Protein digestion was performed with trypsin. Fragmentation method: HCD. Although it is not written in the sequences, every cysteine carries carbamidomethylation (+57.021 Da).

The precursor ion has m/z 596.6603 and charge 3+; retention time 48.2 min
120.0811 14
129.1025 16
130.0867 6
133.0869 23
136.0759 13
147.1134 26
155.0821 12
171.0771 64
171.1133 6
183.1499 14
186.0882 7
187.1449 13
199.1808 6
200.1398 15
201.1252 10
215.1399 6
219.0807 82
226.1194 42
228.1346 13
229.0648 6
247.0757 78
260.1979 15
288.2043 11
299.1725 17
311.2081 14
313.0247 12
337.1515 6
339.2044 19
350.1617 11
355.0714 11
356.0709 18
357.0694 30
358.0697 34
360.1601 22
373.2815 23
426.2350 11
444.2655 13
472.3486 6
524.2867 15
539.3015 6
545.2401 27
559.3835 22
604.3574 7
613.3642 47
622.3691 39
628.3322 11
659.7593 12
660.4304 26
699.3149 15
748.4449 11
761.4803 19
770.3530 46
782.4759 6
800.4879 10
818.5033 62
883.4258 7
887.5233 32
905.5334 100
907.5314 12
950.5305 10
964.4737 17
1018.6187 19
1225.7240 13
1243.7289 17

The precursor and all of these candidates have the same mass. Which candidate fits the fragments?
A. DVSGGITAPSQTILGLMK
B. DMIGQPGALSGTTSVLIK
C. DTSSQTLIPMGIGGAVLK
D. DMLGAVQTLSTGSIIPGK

B, i.e. DMIGQPGALSGTTSVLIK. The b and y ions that match come to 1 for A, 18 for B, 2 for C and 3 for D.

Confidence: 99%
Identified fragments: 147.1134: y1, 260.1979: y2, 373.2815: y3, 187.1449: y3 2+, 472.3486: y4, 559.3835: y5, 660.4304: y6, 761.4803: y7, 818.5033: y8, 905.5334: y9, 1018.6187: y10, 1243.7289: y13, 622.3691: y13 2+, 247.0757: b2, 360.1601: b3, 545.2401: b5, 699.3149: b7, 770.3530: b8, 129.1025: y1-H2O, 130.0867: y1-NH3, 800.4879: y8-H2O, 887.5233: y9-H2O, 444.2655: y9-H2O 2+, 1225.7240: y13-H2O, 613.3642: y13-H2O 2+, 229.0648: b2-H2O, 219.0807: a2, 155.0821: internal PG, 171.1133: internal IG, 186.0882: internal GQ, 201.1252: internal LS, 226.1194: internal QP, 299.1725: internal IGQ, 339.2044: internal PGAL, 426.2350: internal PGALS